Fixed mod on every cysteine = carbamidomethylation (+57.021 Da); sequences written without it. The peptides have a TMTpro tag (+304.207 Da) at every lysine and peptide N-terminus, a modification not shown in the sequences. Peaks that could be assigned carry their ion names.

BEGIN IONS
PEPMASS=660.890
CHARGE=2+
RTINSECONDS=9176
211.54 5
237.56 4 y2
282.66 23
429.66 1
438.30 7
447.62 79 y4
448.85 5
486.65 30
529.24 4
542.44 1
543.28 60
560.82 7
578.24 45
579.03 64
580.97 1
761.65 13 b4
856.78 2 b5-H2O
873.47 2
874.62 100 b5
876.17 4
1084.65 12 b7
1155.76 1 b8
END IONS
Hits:
1) LEDVLPLAF [99%]
Modifications: only the fixed ones
Bond coverage: 4 of 8
Neutral mass: 1319.765 Da
Specificity: one end was not made by the enzyme

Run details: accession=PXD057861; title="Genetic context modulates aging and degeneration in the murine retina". The sample was obtained from Mus musculus. The sample: material: retina; mixed conditions: nine mouse strains at 4, 12 and 18 months, both sexes, plus pooled carrier channel. The sample was digested using trypsin. How were the spectra acquired? On Orbitrap Eclipse, using CID. The fragment scans are low resolution (about ±0.5 m/z).